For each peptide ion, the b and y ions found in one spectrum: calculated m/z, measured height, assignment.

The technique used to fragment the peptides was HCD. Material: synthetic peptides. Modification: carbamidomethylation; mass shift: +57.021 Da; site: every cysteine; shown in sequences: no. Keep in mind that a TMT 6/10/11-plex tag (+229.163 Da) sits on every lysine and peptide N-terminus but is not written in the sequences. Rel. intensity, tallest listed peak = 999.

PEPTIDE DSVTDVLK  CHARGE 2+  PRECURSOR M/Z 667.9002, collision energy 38
345.197	789	b1
376.276	999	y1
432.229	519	b2
489.360	430	y2
531.298	320	b3
588.428	579	y3
632.345	130	b4
703.455	130	y4
747.372	879	b5
804.503	220	y5
846.441	290	b6
903.571	60	y6
959.525	150	b7
990.603	130	y7

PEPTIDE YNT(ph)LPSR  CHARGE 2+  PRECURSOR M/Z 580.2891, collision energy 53
175.119	999	y1
262.151	110	y2
359.204	390	y3
393.234	629	b1
472.288	130	y4
507.276	539	b2

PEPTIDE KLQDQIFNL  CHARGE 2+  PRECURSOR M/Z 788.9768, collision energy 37
246.145	50	y2
393.213	10	y3
472.302	999	b4^2
536.332	959	b5^2
587.428	50	b1
592.874	360	b6^2
666.408	100	b7^2
700.512	20	b2
723.429	80	b8^2
828.571	20	b3
943.598	70	b4
1071.656	70	b5
1184.740	20	b6

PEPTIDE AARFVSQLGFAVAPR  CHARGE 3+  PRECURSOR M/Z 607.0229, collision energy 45
175.119	679	y1
264.676	320	b3^2
272.172	350	y2
301.207	250	b1
343.209	170	y3
372.244	140	b2
387.745	40	b5^2
431.261	110	b6^2
442.277	150	y4
495.290	290	b7^2
513.314	290	y5
551.832	140	b8^2
580.343	999	b9^2
653.877	579	b10^2
660.383	110	y6
675.414	90	b4
689.396	270	b11^2
717.404	450	y7
724.412	40	y13^2
830.488	210	y8
861.514	50	b6
958.547	70	y9
989.573	60	b7
1045.579	160	y10
1144.647	50	y11
1159.678	60	b9
1291.716	70	y12

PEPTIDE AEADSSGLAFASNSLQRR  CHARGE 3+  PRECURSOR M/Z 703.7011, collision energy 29
175.119	370	y1
230.143	34	y3^2
301.207	135	b1
330.201	56	y5^2
430.250	191	b2
430.738	45	y7^2
466.257	56	y8^2
501.287	67	b3
539.791	79	y9^2
575.310	79	y10^2
616.314	539	b4
659.395	45	y5
747.395	999	y14^2
790.378	67	b6
804.908	79	y15^2
840.427	213	y16^2
847.399	887	b7
860.470	79	y7
904.948	168	y17^2
931.507	90	y8
960.484	314	b8
967.992	460	b17^2
1031.521	449	b9
1078.575	45	y9
1178.589	79	b10
1249.626	101	b11

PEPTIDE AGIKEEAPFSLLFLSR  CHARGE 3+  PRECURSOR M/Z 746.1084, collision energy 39
120.081	170	Imm-F
175.119	460	y1
262.151	90	y2
301.207	190	b1
358.229	130	b2
375.235	70	y3
414.789	140	b4^2
471.313	120	b3
479.310	290	b5^2
522.303	140	y4
540.316	40	y9^2
543.832	999	b6^2
579.350	829	b7^2
627.877	90	b8^2
635.388	100	y5
701.411	190	b9^2
744.927	500	b10^2
748.472	70	y6
801.469	420	b11^2
835.504	130	y7
858.011	270	b12^2
883.506	80	y13^2
931.545	100	b13^2
940.048	30	y14^2
968.559	140	y15^2
982.572	70	y8
988.087	10	b14^2
1031.603	110	b15^2
1079.625	350	y9
1086.656	40	b6
1150.662	150	y10
1157.693	40	b7
1279.704	70	y11
1408.747	50	y12